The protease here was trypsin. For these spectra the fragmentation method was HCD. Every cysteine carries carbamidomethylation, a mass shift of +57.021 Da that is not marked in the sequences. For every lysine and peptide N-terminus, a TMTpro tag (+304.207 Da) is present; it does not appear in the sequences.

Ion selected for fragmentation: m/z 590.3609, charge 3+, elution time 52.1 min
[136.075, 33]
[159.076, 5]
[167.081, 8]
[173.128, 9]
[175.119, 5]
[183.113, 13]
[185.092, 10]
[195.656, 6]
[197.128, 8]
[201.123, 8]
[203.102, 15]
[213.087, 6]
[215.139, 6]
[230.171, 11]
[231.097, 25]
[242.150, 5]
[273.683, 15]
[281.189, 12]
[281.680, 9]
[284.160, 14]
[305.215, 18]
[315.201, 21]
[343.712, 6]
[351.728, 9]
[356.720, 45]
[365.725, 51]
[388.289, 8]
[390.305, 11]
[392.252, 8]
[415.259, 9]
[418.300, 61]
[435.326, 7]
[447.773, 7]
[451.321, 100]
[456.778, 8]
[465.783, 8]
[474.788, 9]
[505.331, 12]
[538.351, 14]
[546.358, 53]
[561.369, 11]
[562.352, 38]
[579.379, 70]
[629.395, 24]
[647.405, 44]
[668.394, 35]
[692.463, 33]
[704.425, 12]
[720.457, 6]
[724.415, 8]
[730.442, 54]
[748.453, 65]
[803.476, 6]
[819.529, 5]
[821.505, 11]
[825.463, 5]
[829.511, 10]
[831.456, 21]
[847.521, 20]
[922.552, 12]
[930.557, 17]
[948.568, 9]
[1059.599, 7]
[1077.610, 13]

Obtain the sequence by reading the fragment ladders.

Neutral precursor mass: 1768.061 Da, from m/z 590.3609 at charge 3+.

The y-ion series, read from the C-terminus, with a start of 19.018 (water plus a proton):
y1 451.321: +432.303 = K(+304.21)
y2 579.379: +128.058 = Q
y3 692.463: +113.084 = L/I
y4 821.505: +129.042 = E
y5 922.552: +101.047 = T
How far from the last y ion to MH+? 846.52 = a stretch of undetermined residues

We read the b series from the N-terminus, starting from a proton (1.007):
b1 418.300: +417.293 = L/I with the terminal +304.21
b2 546.358: +128.058 = Q
b3 647.405: +101.047 = T
b4 748.453: +101.048 = T
b5 847.521: +99.068 = V
b6 948.568: +101.047 = T
b7 1077.610: +129.042 = E
MH+ minus water minus the last b ion: 673.45 = a stretch of undetermined residues

The assignment is IQTTVTELQK, and calculation gives its mass as 1768.059 Da. The steps do not tell L from I, so the letters chosen there are not shown by the ladders.

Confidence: confident, 99%
Assignments: 173.128 = TV-CO internal | 183.113 = TV-H2O internal | 185.092 = TT-H2O internal | 201.123 = TV internal | 203.102 = TT internal | 213.087 = TE-H2O internal | 231.097 = TE internal | 242.150 = LQ internal | 281.680 = y2-NH3^2 | 305.215 = tag ion | 390.305 = a1 | 418.300 = b1 | 451.321 = y1 | 546.358 = b2 | 561.369 = y2-H2O | 562.352 = y2-NH3 | 579.379 = y2 | 629.395 = b3-H2O | 647.405 = b3 | 692.463 = y3 | 720.457 = a4 | 730.442 = b4-H2O | 748.453 = b4 | 819.529 = a5 | 821.505 = y4 | 829.511 = b5-H2O | 847.521 = b5 | 922.552 = y5 | 930.557 = b6-H2O | 948.568 = b6 | 1059.599 = b7-H2O | 1077.610 = b7